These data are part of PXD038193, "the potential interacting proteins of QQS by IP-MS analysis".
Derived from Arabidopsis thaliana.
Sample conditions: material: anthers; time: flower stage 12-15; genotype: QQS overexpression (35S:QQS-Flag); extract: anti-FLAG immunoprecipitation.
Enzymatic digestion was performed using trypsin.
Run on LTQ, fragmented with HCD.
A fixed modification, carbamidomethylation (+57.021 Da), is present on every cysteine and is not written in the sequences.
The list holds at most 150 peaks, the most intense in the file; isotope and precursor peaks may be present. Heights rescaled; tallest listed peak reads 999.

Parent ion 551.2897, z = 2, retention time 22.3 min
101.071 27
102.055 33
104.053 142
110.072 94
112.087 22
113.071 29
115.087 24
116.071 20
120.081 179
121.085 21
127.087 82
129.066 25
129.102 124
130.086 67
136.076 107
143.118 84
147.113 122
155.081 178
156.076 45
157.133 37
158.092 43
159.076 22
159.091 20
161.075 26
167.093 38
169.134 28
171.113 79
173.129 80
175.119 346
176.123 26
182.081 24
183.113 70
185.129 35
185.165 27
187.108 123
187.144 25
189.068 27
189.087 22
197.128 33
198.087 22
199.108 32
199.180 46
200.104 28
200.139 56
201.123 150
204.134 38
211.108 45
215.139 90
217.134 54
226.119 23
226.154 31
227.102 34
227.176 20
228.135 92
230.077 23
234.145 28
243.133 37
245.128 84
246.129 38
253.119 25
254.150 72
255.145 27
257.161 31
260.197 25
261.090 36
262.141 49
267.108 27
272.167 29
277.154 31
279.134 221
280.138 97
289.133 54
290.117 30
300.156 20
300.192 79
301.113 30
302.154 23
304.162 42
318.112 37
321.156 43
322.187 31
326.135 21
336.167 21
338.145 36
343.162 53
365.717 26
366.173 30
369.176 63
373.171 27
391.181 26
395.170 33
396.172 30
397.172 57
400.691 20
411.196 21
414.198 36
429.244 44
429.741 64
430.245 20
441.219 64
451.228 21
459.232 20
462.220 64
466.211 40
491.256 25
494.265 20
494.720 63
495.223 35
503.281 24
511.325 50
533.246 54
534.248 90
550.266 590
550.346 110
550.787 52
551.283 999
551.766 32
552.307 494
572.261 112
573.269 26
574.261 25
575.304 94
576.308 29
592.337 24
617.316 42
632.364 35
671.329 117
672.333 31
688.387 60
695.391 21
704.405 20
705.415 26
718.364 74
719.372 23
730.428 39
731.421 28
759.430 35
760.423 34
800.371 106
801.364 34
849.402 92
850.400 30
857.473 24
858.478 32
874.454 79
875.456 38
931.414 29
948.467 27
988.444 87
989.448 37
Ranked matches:
1. LNN(+0.98)AILAEDK: very likely
Calculated monoisotopic mass: 1100.5714 Da
Precursor mass error: -5.9 ppm
Bonds covered: 8 of 9
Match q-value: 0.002
Measured neutral mass: 1100.565 Da
Stretches of unproven order: L1-N2
Fragment annotation: 102.055 -> imm(E); 129.102 -> y1-H2O; 130.086 -> y1-NH3; 147.113 -> y1; 200.139 -> a2; 211.108 -> b2-NH3; 228.135 -> b2; 262.141 -> y2; 326.135 -> b3-NH3; 343.162 -> b3; 373.171 -> y3-H2O; 391.181 -> y3; 397.172 -> b4-NH3; 414.198 -> b4; 462.220 -> y4; 575.304 -> y5; 576.308 -> y5 M+1; 688.387 -> y6; 759.430 -> y7; 874.454 -> y8; 875.456 -> y8 M+1